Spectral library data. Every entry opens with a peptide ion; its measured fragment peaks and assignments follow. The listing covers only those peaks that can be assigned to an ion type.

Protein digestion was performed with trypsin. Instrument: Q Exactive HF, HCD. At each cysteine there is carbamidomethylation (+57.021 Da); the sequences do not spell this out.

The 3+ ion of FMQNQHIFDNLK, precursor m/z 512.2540
120.0806  100 = immonium F
129.1021  13 = y1-H2O
130.0859  9 = y1-NH3
147.1125  15 = y1
243.1068  3 = internal QN
251.1209  26 = a2
260.1047  4 = internal MQ
260.1961  5 = y2
374.2408  7 = y3
377.1420  3 = internal FDN
443.7410  4 = y7++
489.2654  5 = y4
619.8161  10 = y10-H2O++
620.3113  17 = y10-NH3++
636.3333  14 = y5
694.3416  6 = y11++
749.4199  11 = y6
886.4755  9 = y7
Confidence: 0.99

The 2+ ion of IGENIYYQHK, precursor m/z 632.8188
129.1022  38 = y1-H2O
130.0864  13 = y1-NH3
136.0756  24 = immonium Y
143.1180  8 = a2
147.1128  29 = y1
171.1127  36 = b2
187.0714  18 = internal GE
200.1394  18 = internal NI-CO
226.0842  8 = internal EN-H2O
228.1346  11 = internal NI
244.0947  14 = internal EN
266.1603  20 = y2-H2O
284.1714  45 = y2
300.1551  13 = b3
301.1141  28 = internal GEN
386.2025  13 = a4
394.2221  11 = y3-H2O
395.2035  13 = y3-NH3
397.1723  8 = b4-NH3
412.2309  13 = y3
414.1985  28 = b4
499.2902  10 = a5
527.2844  8 = b5
575.2935  38 = y4
576.2821  23 = y9++
592.2496  10 = internal YYQH
738.3566  100 = y5
851.4432  26 = y6
948.4532  8 = y7-NH3
965.4827  27 = y7
1094.5277  10 = y8
1134.5195  13 = y9-NH3
1151.5459  48 = y9
Confidence: 0.99